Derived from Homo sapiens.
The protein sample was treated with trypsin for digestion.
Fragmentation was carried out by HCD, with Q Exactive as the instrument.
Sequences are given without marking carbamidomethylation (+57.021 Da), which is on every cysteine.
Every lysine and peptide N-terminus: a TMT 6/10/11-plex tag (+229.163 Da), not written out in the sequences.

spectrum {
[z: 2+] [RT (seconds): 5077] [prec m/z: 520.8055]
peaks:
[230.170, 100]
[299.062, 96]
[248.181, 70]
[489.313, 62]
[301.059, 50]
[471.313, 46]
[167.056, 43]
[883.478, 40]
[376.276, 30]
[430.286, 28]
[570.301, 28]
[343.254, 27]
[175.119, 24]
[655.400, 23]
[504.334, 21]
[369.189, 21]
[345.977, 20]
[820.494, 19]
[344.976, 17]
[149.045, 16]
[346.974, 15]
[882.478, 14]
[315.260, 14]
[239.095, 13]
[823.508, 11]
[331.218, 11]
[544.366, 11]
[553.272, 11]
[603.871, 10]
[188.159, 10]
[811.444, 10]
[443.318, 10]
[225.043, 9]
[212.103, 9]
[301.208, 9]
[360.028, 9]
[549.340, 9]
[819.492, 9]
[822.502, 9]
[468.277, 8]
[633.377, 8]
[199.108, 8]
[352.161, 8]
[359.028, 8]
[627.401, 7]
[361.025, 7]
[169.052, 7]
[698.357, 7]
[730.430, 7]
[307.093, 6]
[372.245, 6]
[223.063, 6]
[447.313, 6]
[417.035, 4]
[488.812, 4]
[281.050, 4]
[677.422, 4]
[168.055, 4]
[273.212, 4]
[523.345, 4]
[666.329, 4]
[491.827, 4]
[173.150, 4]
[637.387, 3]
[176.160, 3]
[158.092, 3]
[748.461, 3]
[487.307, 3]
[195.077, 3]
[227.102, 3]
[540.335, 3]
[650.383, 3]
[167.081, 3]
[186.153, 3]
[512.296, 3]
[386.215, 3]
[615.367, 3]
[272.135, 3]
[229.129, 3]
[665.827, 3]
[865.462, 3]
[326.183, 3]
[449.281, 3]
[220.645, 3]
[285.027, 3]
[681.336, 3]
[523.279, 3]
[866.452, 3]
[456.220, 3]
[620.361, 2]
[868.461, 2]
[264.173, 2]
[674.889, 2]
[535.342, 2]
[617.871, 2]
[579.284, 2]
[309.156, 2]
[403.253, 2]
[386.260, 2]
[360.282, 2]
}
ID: LQPSPNR
Probability: 0.80
Competing matches: n/a
Neutral mass: 1039.596 Da
Interpreted peaks: 175.119 -> y1 +R | 386.215 -> y3 +PN | 570.301 -> y5 +PS | 698.357 -> y6 +Q | 343.254 -> b1 +L | 471.313 -> b2 +Q | 655.400 -> b4 +PS | 158.092 -> y1-NH3 | 272.135 -> y2-NH3 | 369.189 -> y3-NH3 | 456.220 -> y4-NH3 | 553.272 -> y5-NH3 | 681.336 -> y6-NH3 | 637.387 -> b4-H2O | 315.260 -> a1 | 443.318 -> a2 | 627.401 -> a4 | 512.296 -> prec-NH3^2 | 230.170 -> intact tag